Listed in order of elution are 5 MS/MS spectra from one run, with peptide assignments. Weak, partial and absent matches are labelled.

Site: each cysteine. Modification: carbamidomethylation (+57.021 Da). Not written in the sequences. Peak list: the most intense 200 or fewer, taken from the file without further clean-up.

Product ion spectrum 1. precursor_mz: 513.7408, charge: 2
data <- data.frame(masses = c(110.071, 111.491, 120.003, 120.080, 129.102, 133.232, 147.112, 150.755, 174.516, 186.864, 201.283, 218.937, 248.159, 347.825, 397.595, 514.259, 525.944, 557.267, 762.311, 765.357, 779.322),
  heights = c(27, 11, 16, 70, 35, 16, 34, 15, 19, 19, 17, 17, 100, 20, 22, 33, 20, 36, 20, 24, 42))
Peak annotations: y1 +K at 147.112, y2 +T at 248.159, y5 +HGD at 557.267, y7 +AH at 765.357, b7 at 779.322, y1-H2O at 129.102, H immonium at 110.071, F immonium at 120.080
Possible sequences:
- FNAHHGDTK - 0.85

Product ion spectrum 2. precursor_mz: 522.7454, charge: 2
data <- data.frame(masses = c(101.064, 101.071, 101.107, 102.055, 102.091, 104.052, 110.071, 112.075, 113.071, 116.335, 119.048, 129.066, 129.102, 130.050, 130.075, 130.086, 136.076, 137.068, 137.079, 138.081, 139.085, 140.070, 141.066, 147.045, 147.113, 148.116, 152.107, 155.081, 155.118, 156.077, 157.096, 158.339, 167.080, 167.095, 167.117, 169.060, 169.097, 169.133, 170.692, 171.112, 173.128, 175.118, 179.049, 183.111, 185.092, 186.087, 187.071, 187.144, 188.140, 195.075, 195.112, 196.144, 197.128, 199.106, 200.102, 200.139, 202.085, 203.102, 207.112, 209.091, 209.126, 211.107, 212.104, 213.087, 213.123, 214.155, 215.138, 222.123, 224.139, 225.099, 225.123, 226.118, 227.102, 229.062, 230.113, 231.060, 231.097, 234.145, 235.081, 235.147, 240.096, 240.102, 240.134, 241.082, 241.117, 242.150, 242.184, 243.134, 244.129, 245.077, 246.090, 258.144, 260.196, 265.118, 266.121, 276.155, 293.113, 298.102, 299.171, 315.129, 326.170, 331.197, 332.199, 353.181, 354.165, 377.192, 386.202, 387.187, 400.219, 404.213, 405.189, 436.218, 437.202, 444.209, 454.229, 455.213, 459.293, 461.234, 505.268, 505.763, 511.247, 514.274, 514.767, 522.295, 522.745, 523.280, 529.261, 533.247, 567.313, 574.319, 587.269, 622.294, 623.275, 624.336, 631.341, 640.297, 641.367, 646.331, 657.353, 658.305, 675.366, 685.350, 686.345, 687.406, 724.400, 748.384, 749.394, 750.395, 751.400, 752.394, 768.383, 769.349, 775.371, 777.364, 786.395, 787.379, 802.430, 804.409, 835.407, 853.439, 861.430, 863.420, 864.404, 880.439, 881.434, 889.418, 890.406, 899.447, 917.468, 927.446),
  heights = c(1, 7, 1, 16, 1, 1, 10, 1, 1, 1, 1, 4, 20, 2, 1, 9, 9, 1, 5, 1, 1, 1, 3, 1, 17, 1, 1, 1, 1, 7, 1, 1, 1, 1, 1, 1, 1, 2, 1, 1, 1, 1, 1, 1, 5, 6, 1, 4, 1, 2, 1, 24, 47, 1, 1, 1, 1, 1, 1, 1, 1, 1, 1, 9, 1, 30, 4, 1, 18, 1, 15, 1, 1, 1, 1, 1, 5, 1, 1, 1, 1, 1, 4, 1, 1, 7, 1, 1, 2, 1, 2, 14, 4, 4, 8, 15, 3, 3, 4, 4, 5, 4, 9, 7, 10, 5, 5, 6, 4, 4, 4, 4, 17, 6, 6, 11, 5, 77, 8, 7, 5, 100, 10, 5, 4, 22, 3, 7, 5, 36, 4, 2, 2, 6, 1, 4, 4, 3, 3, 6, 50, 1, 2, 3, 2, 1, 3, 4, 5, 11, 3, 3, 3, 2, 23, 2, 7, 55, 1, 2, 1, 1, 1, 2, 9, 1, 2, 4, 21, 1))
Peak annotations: no ion series assigned
Possible sequences: no peptide assigned

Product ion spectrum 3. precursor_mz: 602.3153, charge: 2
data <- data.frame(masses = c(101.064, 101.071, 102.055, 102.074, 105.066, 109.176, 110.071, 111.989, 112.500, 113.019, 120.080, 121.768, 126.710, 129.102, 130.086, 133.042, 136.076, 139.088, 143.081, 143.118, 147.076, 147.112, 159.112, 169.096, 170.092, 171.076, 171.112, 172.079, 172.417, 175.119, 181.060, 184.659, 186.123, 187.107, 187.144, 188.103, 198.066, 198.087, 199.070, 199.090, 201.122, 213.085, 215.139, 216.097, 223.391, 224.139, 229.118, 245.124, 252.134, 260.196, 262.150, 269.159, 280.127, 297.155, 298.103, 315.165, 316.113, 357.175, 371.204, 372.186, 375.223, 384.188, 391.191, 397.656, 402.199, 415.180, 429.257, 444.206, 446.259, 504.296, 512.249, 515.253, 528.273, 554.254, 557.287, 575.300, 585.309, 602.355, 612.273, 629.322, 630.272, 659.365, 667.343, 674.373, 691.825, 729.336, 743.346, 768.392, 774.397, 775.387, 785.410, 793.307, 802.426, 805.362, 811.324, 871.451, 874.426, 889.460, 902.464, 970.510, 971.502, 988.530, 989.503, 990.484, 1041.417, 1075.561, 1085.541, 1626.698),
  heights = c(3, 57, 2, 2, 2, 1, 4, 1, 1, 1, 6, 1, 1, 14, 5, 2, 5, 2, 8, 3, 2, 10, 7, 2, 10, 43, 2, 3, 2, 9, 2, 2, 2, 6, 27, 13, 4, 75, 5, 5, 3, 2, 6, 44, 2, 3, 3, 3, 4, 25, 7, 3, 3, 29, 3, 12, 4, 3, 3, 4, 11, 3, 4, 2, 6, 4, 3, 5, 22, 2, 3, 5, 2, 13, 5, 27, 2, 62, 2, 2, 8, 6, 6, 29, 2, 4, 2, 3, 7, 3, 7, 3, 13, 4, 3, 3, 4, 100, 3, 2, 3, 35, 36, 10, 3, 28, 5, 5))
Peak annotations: no ion series assigned
Possible sequences: no reliable match

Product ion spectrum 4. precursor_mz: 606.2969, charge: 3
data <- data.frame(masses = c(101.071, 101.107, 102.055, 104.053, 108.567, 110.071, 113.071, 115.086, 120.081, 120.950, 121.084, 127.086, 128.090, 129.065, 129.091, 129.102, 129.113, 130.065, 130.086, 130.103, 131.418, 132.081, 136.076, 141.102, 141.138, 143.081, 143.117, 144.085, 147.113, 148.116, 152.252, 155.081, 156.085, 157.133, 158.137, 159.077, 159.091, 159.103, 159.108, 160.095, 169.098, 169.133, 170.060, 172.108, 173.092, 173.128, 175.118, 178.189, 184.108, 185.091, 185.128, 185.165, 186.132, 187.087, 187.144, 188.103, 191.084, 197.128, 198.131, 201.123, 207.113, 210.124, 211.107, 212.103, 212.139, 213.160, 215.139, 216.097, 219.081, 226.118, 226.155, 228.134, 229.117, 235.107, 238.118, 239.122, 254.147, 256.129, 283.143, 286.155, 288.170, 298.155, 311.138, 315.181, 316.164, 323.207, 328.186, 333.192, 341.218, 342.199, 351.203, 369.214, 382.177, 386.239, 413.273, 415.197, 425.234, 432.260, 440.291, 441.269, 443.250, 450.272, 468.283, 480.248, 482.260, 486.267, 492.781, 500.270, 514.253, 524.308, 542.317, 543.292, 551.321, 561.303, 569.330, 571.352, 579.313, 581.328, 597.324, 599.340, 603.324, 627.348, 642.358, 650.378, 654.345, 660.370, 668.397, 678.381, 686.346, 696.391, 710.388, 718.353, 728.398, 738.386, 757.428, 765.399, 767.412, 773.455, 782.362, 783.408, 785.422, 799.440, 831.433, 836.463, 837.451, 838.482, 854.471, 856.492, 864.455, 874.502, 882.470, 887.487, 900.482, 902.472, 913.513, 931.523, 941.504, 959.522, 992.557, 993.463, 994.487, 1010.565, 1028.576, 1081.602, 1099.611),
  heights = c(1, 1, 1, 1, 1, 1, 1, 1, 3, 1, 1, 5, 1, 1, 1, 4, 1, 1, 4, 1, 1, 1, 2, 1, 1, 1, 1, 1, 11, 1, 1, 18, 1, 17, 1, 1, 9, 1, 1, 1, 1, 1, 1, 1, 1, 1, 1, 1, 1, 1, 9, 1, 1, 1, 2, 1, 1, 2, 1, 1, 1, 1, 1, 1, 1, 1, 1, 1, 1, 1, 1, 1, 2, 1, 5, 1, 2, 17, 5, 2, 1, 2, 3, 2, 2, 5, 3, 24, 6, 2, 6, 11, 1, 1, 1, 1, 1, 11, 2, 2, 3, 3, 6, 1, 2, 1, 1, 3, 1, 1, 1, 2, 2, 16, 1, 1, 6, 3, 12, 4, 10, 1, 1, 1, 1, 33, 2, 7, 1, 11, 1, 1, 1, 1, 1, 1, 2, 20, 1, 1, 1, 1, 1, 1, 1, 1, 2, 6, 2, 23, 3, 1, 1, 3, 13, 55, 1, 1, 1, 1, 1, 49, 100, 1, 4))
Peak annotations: no ion series assigned
Possible sequences: unassigned

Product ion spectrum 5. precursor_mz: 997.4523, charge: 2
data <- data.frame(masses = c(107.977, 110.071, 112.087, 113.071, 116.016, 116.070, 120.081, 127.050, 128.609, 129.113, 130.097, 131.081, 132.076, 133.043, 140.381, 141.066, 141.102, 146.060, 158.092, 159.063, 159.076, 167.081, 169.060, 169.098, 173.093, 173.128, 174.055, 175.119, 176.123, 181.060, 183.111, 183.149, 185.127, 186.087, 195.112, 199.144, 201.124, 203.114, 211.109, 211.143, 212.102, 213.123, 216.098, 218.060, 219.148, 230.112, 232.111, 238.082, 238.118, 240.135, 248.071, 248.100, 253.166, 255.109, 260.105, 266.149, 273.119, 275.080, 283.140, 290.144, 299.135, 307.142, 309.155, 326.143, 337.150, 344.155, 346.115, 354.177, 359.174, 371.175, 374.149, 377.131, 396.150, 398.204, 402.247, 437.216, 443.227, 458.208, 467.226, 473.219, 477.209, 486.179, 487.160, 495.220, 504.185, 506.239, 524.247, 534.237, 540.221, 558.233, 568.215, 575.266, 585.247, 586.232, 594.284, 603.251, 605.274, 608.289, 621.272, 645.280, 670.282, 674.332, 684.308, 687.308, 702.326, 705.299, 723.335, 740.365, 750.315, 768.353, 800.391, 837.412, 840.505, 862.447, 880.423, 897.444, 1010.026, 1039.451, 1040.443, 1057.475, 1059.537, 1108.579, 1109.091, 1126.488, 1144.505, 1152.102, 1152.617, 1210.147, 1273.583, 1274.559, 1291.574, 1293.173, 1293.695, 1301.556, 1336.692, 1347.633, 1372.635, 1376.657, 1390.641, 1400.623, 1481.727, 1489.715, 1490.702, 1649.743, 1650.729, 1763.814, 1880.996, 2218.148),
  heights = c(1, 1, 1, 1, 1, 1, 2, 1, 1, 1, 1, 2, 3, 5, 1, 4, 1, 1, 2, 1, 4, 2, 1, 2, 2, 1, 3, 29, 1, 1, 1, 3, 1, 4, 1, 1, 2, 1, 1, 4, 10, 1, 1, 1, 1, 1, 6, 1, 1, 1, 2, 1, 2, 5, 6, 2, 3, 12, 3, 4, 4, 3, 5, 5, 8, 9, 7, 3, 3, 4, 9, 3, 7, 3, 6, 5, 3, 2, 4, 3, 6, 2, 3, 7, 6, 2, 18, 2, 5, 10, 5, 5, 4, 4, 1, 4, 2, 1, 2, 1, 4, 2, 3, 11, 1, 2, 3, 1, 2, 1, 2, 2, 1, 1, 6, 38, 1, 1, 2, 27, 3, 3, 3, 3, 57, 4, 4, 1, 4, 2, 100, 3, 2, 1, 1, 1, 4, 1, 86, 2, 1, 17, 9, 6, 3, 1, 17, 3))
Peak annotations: no ion series assigned
Possible sequences: unknown

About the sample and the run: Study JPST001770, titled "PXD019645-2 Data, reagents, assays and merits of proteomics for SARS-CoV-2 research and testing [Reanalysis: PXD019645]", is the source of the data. Cleaved with trypsin. The measurements were made on Orbitrap Fusion Lumos.